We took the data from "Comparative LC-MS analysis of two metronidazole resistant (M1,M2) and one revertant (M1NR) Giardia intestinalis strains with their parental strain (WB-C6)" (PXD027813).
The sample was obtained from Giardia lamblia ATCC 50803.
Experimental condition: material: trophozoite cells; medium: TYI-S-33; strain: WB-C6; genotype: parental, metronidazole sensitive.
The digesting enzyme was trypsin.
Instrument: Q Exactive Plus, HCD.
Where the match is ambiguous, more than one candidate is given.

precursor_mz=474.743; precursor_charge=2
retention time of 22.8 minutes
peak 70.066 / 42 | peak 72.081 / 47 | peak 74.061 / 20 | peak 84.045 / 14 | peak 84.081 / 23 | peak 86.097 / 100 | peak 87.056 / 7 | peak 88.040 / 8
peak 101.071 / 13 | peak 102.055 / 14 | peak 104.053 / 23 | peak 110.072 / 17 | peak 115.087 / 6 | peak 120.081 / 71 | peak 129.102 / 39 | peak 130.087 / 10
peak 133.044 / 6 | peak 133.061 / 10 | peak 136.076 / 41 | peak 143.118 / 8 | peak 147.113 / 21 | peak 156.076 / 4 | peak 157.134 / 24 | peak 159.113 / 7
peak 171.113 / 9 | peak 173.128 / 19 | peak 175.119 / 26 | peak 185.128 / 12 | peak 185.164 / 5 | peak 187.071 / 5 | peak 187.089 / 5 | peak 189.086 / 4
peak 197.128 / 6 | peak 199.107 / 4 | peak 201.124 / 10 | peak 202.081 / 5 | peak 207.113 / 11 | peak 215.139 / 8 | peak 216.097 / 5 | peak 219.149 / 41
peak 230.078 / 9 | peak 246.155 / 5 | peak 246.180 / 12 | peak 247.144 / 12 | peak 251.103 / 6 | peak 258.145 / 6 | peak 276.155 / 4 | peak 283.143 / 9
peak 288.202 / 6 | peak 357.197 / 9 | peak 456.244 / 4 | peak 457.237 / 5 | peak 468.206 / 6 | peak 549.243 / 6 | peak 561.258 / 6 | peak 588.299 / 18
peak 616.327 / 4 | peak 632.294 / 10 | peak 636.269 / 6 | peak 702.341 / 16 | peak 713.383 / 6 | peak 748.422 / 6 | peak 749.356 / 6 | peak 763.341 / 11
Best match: FVNPSGAEK
Probability correct: 99%
Modifications: none
Explained intensity: 42%
Bond coverage: 4 of 8
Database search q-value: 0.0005
Organism: Giardia intestinalis
Measured neutral mass: 947.471 Da
Order not shown by the fragments: F1-V2, P4-A7
Annotation:
* 70.066 = Imm-P
* 72.081 = Imm-V
* 84.045 = Imm-E-H2O
* 84.081 = Imm-K-NH3
* 87.056 = Imm-N
* 102.055 = Imm-E
* 120.081 = Imm-F
* 129.102 = y1-H2O
* 130.087 = y1-NH3
* 147.113 = y1
* 216.097 = SGA internal
* 219.149 = a2
* 247.144 = b2
* 258.145 = y2-H2O
* 276.155 = y2
* 588.299 = y6
* 702.341 = y7